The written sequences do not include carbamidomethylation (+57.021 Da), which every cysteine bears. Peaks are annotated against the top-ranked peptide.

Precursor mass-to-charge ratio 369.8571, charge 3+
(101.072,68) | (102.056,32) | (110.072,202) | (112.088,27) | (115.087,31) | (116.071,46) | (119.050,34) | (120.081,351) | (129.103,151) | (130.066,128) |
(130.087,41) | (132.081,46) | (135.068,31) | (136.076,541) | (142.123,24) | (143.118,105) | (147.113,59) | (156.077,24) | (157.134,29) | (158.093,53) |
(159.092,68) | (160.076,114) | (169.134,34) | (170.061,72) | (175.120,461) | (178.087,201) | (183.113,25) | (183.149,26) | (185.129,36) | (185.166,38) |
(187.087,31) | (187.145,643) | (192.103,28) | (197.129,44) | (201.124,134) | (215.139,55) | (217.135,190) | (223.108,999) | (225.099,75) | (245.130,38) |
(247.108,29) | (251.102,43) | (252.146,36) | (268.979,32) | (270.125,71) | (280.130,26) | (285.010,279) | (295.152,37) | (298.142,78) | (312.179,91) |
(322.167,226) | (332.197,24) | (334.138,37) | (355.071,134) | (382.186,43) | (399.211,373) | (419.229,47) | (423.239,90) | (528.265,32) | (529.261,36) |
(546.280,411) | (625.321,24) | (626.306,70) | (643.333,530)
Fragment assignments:
H immonium	110.072
R-NH3 immonium	112.088
F immonium	120.081
Y immonium	136.076
y1-NH3	158.093
y1	175.120
int TL-CO	187.145
int TL-H2O	197.129
int TL	215.139
int PF-CO	217.135
a2	223.108
int SH	225.099
int PF	245.130
b2	251.102
y2-NH3	295.152
y2	312.179
y5++	322.167
b3-H2O	334.138
y3-NH3	382.186
y3	399.211
y4-H2O	528.265
y4	546.280
y5-H2O	625.321
y5-NH3	626.306
y5	643.333
First choice: SYTLPFSHR
Reliability: high, 99%
Close rivals: none close
Modifications: none
Molecular formula: C51H74N14O14
Monoisotopic mass: 1106.5509 Da
Error: -1.3 ppm
Source protein: Periodic tryptophan protein 2 homolog (B18D24.40, Q9C270)
Residues: 47-55
Species: Neurospora crassa
Order not fixed by the main ion series: S1-Y2, T3-L4

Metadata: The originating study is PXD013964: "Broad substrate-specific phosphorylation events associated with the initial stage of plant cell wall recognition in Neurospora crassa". Organism(s): Neurospora crassa. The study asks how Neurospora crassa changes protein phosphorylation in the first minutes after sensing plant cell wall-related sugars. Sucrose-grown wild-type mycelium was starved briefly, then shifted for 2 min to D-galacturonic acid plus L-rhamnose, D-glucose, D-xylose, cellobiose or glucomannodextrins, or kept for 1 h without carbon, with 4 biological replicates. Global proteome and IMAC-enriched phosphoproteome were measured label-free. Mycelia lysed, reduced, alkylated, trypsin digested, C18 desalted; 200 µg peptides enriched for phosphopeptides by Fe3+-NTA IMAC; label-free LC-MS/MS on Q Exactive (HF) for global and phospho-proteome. Conditions of this sample: strain: FGSC 2489; genotype: wild type; medium: Vogel's salts, pre-grown on 2% sucrose; treatment: cellobiose; dose: 0.5%; time: 2 minute. Digestion of the proteins employed trypsin.